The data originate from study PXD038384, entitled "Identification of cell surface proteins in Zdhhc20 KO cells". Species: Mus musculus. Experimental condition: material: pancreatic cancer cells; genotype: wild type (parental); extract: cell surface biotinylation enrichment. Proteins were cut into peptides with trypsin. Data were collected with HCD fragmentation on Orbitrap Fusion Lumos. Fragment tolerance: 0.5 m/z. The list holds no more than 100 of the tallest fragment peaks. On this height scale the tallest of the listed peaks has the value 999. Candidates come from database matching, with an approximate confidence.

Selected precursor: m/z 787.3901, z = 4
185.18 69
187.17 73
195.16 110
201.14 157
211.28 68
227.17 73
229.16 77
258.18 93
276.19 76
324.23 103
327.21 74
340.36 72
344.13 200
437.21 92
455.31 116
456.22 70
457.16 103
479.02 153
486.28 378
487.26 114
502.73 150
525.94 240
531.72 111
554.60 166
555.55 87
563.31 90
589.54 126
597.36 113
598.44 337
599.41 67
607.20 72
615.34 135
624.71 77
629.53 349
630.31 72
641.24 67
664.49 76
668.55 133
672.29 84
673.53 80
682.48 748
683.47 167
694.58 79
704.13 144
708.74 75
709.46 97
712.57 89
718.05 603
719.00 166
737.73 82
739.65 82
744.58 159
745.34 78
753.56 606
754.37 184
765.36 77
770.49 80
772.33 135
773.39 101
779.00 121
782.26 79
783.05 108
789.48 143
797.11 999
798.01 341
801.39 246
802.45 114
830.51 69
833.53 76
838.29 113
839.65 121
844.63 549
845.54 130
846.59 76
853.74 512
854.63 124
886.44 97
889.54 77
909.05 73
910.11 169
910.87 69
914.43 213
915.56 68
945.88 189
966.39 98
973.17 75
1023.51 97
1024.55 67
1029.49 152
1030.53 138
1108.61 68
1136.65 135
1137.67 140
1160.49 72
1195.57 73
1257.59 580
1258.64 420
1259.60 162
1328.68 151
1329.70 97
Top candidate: HGSAGNGRELESPAAASLLAPMDLGEEPLEK
ID confidence: very high
Elemental formula: C133H216N38O48S
Theoretical neutral mass: 3145.5350 Da
Mass error: -1.2 ppm
Explained intensity: 47%
Backbone bonds with an ion: 15 of 30
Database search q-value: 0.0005
Source protein: Ectonucleotide pyrophosphatase/phosphodiesterase family member 1 (Enpp1, P06802)
Protein's organism: Mus musculus
Order taken from the database: H1-S12, P13-A14, G25-E26, P28-L29, E30-K31
Annotated peaks: 195.16 b2 or y3++, 258.18 y2-H2O, 276.19 y2, 486.28 y4, 487.26 y4 isotope, 597.36 y5-H2O, 598.44 b12++, 615.34 y5, 629.53 y11++, 682.48 b14++, 718.05 b15++, 753.56 b16++, 797.11 b17++, 801.39 y7, 802.45 y7 isotope, 853.74 b18++, 910.11 b19++, 914.43 y8, 915.56 y8 isotope, 1029.49 y9, 1160.49 y10, 1195.57 b12, 1257.59 y11, 1258.64 y11 isotope, 1328.68 y12, 1329.70 y12 isotope